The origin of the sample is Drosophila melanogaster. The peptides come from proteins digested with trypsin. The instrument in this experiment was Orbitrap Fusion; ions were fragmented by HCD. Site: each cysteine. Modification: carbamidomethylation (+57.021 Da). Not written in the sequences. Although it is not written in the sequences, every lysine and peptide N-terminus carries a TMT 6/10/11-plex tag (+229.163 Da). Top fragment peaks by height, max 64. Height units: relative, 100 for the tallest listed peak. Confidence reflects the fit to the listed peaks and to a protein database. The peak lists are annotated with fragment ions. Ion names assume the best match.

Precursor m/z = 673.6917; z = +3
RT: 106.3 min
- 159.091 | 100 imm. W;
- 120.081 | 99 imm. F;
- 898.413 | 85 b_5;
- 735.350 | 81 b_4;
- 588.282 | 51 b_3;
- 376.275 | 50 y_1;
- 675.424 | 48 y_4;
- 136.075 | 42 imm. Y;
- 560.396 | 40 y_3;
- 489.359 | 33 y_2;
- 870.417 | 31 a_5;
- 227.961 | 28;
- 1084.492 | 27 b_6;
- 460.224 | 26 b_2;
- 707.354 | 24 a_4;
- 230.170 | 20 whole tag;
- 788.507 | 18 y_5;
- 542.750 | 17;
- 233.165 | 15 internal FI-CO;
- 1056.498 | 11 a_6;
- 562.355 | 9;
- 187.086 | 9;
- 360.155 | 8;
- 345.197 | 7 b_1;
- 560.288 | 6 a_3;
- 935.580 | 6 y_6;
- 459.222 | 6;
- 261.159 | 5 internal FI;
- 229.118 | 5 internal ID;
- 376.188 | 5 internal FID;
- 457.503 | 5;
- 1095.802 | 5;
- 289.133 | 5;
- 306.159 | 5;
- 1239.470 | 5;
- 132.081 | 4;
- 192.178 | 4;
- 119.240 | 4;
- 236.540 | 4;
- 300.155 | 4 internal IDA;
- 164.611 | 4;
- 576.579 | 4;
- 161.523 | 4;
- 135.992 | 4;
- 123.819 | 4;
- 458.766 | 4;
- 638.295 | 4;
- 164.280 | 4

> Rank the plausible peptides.
1) DDQFYWFIDALK (prob. 99%)

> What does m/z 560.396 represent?
You are looking at y_3 at m/z 560.396, which corresponds to the last 3 residues (ALK), charge 1+.